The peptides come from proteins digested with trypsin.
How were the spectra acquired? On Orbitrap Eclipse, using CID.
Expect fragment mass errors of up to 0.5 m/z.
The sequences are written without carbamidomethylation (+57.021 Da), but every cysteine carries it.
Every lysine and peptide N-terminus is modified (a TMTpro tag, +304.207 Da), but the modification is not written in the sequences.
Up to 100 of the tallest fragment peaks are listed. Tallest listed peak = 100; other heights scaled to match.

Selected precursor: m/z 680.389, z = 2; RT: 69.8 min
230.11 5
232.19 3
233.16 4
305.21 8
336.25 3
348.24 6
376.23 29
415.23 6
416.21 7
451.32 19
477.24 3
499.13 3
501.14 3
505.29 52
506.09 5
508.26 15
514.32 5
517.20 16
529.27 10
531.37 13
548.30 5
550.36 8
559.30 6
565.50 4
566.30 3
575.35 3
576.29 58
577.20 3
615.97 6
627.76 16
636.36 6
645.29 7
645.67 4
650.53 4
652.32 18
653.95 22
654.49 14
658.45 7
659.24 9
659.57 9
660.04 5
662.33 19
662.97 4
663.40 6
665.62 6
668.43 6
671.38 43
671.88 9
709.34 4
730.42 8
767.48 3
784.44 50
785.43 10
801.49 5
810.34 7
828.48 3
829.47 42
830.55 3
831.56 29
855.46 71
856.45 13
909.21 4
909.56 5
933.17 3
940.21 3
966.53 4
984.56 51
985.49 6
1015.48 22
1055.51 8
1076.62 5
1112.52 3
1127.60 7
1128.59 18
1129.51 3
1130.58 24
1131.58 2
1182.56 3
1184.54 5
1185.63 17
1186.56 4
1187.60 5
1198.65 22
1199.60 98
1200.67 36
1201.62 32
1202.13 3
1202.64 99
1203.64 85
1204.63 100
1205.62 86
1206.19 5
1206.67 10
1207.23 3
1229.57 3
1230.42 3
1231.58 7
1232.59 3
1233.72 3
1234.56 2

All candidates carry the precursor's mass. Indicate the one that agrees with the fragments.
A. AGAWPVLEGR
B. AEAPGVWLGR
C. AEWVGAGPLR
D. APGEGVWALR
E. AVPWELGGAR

Selected: B, AEAPGVWLGR.

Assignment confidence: confident
Fragment ions:
- 855.46: y8
- 576.29: b3
- 505.29: b2
- 984.56: y9
- 784.44: y7
- 671.38: p-H2O++
- 829.47: b6
- 376.23: b1
- 1015.48: b7
- 1128.59: b8
- 1185.63: b9
- 531.37: y4
- 856.45: y8 iso1
- 785.43: y7 iso1
- 730.42: b5
- 645.29: a4
- 348.24: a1
- 985.49: y9 iso1
- 514.32: y4-NH3
- 801.49: a6
- 548.30: a3
- 1186.56: b9 iso1
- 966.53: y9-H2O
- 1129.51: b8 iso1
- 830.55: b6 iso1
- 477.24: a2
- 767.48: y7-NH3
- 577.20: b3 iso1
- 232.19: y2